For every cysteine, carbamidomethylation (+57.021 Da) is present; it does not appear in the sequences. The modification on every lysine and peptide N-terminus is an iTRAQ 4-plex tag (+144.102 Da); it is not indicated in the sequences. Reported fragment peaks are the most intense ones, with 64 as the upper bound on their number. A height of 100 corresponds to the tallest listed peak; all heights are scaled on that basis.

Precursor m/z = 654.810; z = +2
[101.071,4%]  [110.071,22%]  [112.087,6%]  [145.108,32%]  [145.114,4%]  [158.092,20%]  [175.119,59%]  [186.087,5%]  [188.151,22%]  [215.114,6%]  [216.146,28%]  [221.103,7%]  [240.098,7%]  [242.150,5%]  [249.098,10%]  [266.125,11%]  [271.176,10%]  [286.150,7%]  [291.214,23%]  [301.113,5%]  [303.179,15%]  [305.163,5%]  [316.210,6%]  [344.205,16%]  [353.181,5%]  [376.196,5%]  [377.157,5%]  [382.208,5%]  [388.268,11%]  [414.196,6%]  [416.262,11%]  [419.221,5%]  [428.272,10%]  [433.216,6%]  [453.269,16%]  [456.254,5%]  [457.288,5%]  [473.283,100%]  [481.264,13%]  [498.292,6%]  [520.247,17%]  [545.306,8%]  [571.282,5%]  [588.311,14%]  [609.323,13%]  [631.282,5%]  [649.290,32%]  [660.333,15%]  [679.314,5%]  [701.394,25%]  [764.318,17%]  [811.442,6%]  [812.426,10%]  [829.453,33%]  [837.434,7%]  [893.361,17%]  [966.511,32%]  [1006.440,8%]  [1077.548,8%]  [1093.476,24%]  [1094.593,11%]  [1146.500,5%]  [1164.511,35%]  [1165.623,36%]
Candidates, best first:
* ASLEDESGGSGR | 99%
Modifications: only the fixed ones | Theoretical neutral mass: 1307.6075 Da | Explained intensity: 39% | Cleavages seen: 9 of 11 | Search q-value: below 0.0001 | From protein: Solute carrier family 22 member 16 (Slc22a16, Q497L8) | Protein's organism: Mus musculus | Observed mass: 1307.605 Da | Stretches of unproven order: G9-G11
Annotated peaks:
* 112.087 = Imm-R-17
* 145.108 = intact tag
* 158.092 = y_1-17
* 175.119 = y_1
* 188.151 = a_1
* 215.114 = y_2-17
* 216.146 = b_1
* 303.179 = b_2
* 376.196 = y_4
* 388.268 = a_3
* 416.262 = b_3
* 433.216 = y_5
* 520.247 = y_6
* 545.306 = b_4
* 631.282 = y_7-18
* 649.290 = y_7
* 660.333 = b_5
* 764.318 = y_8
* 893.361 = y_9
* 1006.440 = y_10
* 1093.476 = y_11

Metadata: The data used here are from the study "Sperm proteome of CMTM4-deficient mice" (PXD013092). Species sampled: Mus musculus. Conditions of this sample: material: sperm; itraq mix: Cmtm4 knockout and wild type. Peptides were generated by digestion with trypsin. Recorded on Q Exactive.